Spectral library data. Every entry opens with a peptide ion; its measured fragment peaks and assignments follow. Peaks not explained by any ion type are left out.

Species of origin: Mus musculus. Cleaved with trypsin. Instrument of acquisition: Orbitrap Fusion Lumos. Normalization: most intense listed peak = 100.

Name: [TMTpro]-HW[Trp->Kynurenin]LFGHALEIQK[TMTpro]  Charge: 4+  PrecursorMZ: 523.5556
451.319   100 (y1)
1157.615   92 (b7)
1086.578   91 (b6)
1058.583   86 (a6)
579.377   52 (y2)
632.346   49 (b2)
1399.743   47 (b9)
562.351   42 (y2-NH3)
110.071   34 (Imm-H)
414.277   31 (a1)
949.521   31 (b5)
305.214   27 (whole tag)
1129.621   27 (a7)
1270.699   24 (b8)
442.273   20 (b1)
745.430   20 (b3)
221.640   15 (b1++)
692.461   14 (y3)
892.498   11 (b4)
561.364   9 (y2-H2O)
413.192   9 (internal FGHA)
120.080   9 (Imm-F)
821.503   7 (y4)
342.155   6 (internal FGH)
167.092   6 (internal GH-CO)
451.229   5 (internal HALE)
266.124   5 (internal GHA)
209.103   5 (internal HA)
1242.703   5 (a8)
1139.606   5 (b7-H2O)
226.163   5 (y1++)
195.087   4 (internal GH)
290.192   4 (y2++)
934.587   4 (y5)
How sure: 0.90

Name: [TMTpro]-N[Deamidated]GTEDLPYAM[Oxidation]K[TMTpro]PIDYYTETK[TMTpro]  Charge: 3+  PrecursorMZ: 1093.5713
420.242   100 (b1)
822.381   86 (b5)
935.465   50 (b6)
305.215   36 (whole tag)
451.320   35 (y1)
1433.748   31 (y9)
552.367   28 (y2)
1108.586   25 (y6)
782.457   24 (y4)
681.411   16 (y3)
945.525   15 (y5)
1223.609   13 (y7)
1195.579   12 (b8)
1266.617   11 (b9)
707.351   10 (b4)
933.527   8 (y10++)
How sure: 0.98

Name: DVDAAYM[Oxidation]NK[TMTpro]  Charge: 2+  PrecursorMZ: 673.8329
565.362   100 (y2)
330.129   87 (b3)
187.108   57 (a2)
811.461   56 (y4-CH4SO)
648.399   55 (y3-CH4SO)
215.102   47 (b2)
712.397   47 (y3)
451.319   45 (y1)
401.166   37 (b4)
875.459   35 (y4)
305.214   29 (whole tag)
136.075   23 (Imm-Y)
187.071   23 (internal DA)
258.108   21 (internal DAA)
882.497   19 (y5-CH4SO)
472.203   16 (b5)
946.496   8 (y5)
207.113   8 (internal AY-CO)
159.076   7 (internal DA-CO)
548.336   7 (y2-NH3)
444.209   7 (a5)
695.370   7 (y3-NH3)
311.106   6 (internal YM[Oxidation])
286.139   6 (internal VDA)
235.107   5 (internal AY)
373.171   4 (a4)
1068.560   4 (y7-CH4SO)
421.171   4 (internal DAAY)
429.722   3 (y4-NH3++)
How sure: 0.99

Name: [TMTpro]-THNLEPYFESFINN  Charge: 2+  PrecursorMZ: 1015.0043
899.491   100 (b5)
657.364   42 (b3)
770.448   22 (b4)
996.544   21 (b6)
233.128   19 (internal PY-CO)
261.123   17 (internal PY)
543.321   16 (b2)
120.081   15 (Imm-F)
247.103   12 (y2)
406.262   12 (b1)
1159.608   12 (b7)
230.077   11 (y2-NH3)
408.192   10 (internal PYF)
537.234   9 (internal EPYF)
871.497   9 (a5)
346.139   8 (internal FES-H2O)
228.134   7 (internal NL)
364.151   6 (internal FES)
742.451   6 (a4)
1131.608   6 (a7)
624.269   5 (internal PYFES)
629.372   5 (a3)
826.906   4 (b11-NH3++)
235.107   4 (internal SF)
311.138   4 (internal YF)
305.214   4 (whole tag)
136.075   3 (Imm-Y)
How sure: 0.99

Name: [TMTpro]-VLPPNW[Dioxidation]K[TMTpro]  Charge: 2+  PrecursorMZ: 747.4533
977.536   100 (y5)
404.283   67 (b1)
517.367   48 (b2)
376.288   24 (a1)
305.214   22 (whole tag)
880.485   20 (y4)
1090.621   12 (y6)
451.320   11 (y1)
652.362   8 (y2-NH3)
669.388   7 (y2)
783.432   5 (y3)
440.745   5 (y4++)
489.372   3 (a2)
527.226   3 (internal PPNW[Dioxidation])
614.420   3 (b3)
1073.594   2 (y6-NH3)
How sure: 0.90